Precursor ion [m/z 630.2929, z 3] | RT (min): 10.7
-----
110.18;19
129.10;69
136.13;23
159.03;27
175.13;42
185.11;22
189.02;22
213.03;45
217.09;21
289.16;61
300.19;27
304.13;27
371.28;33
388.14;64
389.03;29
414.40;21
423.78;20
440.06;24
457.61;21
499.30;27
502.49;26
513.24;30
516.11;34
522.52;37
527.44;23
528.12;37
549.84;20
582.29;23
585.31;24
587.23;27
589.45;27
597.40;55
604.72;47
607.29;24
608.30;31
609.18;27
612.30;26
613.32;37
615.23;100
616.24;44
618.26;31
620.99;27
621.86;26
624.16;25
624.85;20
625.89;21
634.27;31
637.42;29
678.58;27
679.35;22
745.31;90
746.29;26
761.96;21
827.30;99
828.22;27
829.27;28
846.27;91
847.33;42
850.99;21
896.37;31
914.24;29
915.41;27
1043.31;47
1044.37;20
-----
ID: LREESPDSETDNQVNR (confident)
Modified residues: none | Calculated mass: 1887.8559 Da | Precursor error: +0.5 ppm | Explained intensity: 48% | Bonds covered: 11 of 15 | Protein match: DNA repair protein XRCC1 (XRCC1, Q9UB07) | Location: 173-188 | Organism: Drosophila melanogaster | Neutral mass: 1887.857 Da
Peak assignments: y1 at 175.13 | y2 at 289.16 | a3 at 371.28 | y3 at 388.14 | b7++ at 414.40 | y7++ at 423.78 | b8++ at 457.61 | y4 at 516.11 | b9++ at 522.52 | b4 at 528.12 | y10++ at 589.45 | y5-H2O at 612.30 | b5 at 615.23 | b5 isotope at 616.24 | y6 at 745.31 | y6 isotope at 746.29 | b7 at 827.30 | b7 isotope at 828.22 | y7-NH3 at 829.27 | y7 at 846.27 | y7 isotope at 847.33 | b8 at 914.24 | b9 at 1043.31 | b9 isotope at 1044.37

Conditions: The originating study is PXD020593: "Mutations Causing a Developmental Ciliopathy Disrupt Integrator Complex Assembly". The study's record names Drosophila melanogaster and Homo sapiens. Experimental condition: strain: S2. Digest: trypsin. The mass spectrometer was Orbitrap Fusion. Fragment tolerance: 0.5 m/z.